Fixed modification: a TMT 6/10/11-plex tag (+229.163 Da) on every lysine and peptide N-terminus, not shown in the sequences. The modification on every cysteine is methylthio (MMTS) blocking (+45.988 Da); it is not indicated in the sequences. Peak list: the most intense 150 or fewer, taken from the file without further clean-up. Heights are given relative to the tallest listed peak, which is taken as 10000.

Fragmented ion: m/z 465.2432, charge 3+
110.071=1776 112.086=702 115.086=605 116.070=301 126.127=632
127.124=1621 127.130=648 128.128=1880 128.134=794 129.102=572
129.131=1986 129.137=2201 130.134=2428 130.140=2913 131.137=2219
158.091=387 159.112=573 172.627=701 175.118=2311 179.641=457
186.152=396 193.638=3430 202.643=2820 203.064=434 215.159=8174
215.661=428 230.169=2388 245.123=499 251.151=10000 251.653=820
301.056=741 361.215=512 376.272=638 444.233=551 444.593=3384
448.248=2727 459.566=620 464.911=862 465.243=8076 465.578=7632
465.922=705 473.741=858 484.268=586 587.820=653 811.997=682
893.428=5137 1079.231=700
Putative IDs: {"RDTQTDSVSR": "98%"}
PTMs: only the fixed ones; Formula: C52[13C]4H97N18[15N]O22; Calculated mass: 1392.7160 Da; Explained intensity: 71%; Cleavages seen: 5 of 9; Species: Rattus norvegicus; Precursor neutral mass: 1392.708 Da; Order taken from the database: T3-D6, V8-S9
Fragment matches: 251.151 b2++, 465.243 prec+++, 465.578 prec+++ M+1, 893.428 y8, 193.638 b1++, 130.140 tag reporter, 448.248 y4, 130.134 tag reporter, 230.169 tag ion, 175.118 y1, 131.137 tag reporter, 129.137 tag reporter, 129.131 tag reporter, 128.128 tag reporter, 127.124 tag reporter, 473.741 b6++, 251.653 b2++ M+1, 128.134 tag reporter, 112.086 Imm-R-NH3, 127.130 tag reporter, 126.127 tag reporter, 459.566 prec-NH3+++, 484.268 b2-NH3, 361.215 y3, 245.123 y2-NH3, 203.064 internal DS, 158.091 y1-NH3

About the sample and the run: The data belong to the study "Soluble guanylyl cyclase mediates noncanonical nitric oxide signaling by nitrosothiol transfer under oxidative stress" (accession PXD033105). The study covers Mus musculus and Rattus norvegicus. The digesting enzyme was trypsin. The experiment used Q Exactive HF as its mass spectrometer.